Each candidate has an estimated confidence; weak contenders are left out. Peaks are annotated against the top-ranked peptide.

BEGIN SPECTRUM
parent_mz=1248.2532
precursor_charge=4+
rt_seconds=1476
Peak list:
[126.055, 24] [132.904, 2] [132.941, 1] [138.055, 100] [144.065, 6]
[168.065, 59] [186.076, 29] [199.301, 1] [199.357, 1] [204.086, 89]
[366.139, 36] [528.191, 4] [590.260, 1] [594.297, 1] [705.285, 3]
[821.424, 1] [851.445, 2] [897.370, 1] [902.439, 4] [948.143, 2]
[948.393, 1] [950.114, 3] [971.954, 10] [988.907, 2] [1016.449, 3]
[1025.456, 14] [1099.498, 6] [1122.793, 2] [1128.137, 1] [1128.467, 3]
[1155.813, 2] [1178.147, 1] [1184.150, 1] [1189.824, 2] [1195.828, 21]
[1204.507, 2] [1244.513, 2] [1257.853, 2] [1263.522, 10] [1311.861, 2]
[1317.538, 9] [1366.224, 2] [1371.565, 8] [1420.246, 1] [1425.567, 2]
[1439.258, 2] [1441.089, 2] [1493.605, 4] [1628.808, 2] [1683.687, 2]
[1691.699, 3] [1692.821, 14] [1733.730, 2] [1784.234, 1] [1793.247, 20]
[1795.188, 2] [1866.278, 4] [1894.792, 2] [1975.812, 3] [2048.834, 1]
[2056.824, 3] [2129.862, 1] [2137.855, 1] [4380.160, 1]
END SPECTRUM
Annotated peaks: no assignments
ID: not identified
Neutral mass: 4988.984 Da

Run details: The origin of the sample is Homo sapiens. Conditions of this sample: material: right atrium biopsy; clinical group: mitral valve regurgitation; fraction: 8. Proteins were digested with trypsin. Setup: Q Exactive, HCD.